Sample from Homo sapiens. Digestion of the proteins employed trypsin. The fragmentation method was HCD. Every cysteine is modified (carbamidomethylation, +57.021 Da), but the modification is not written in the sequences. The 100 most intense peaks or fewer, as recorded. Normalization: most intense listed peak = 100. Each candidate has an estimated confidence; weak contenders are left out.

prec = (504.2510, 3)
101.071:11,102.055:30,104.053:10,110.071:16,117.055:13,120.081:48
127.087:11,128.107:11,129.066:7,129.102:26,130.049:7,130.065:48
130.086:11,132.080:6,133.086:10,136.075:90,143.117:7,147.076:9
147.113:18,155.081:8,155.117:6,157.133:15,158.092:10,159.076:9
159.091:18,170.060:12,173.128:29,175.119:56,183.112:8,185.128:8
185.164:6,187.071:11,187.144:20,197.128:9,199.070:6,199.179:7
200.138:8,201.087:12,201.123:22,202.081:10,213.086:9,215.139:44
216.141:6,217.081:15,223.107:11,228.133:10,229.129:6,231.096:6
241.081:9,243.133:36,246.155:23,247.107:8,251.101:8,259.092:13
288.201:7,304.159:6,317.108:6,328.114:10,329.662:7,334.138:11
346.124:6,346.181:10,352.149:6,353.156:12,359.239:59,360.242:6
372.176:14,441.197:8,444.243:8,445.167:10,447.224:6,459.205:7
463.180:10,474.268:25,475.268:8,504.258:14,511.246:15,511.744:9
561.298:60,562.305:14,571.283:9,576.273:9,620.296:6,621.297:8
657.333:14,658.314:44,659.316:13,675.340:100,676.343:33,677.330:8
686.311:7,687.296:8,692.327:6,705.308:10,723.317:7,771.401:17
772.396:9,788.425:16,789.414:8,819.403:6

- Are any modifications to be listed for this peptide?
  The answer is no.

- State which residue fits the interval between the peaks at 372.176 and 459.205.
  Peak-to-peak difference 87.029; matches serine (S), residue mass 87.032.

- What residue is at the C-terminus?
  Arginine, R.

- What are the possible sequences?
  LEESYTLNSDLAR - secure, 99%

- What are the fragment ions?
  Imm-E at 102.055 | Imm-Y at 136.075 | int. LA-CO at 157.133 | y1-NH3 at 158.092 | y1 at 175.119 | int. LA at 185.128 | int. ES-H2O at 199.070 | int. LN-CO at 200.138 | int. NS at 202.081 | a2 at 215.139 | a2 M+1 at 216.141 | int. ES at 217.081 | int. SY-CO at 223.107 | int. LN at 228.133 | y2-NH3 at 229.129 | int. EE-CO at 231.096 | int. EE-H2O at 241.081 | b2 at 243.133 | y2 at 246.155 | int. SY at 251.101 | int. EE at 259.092 | int. NSD at 317.108 | int. EES-H2O at 328.114 | y6-NH3(2+) at 329.662 | int. SYT-H2O at 334.138 | int. EES at 346.124 | int. SYT at 352.149 | y3 at 359.239 | y3 M+1 at 360.242 | b3 at 372.176 | b4-H2O at 441.197 | b4 at 459.205 | y4 at 474.268 | y4 M+1 at 475.268 | y5 at 561.298 | y5 M+1 at 562.305 | y6-H2O at 657.333 | y6-NH3 at 658.314 | y6-NH3 M+1 at 659.316 | y6 at 675.340 | y6 M+1 at 676.343 | b6-H2O at 705.308 | b6 at 723.317 | y7-NH3 at 771.401 | y7 at 788.425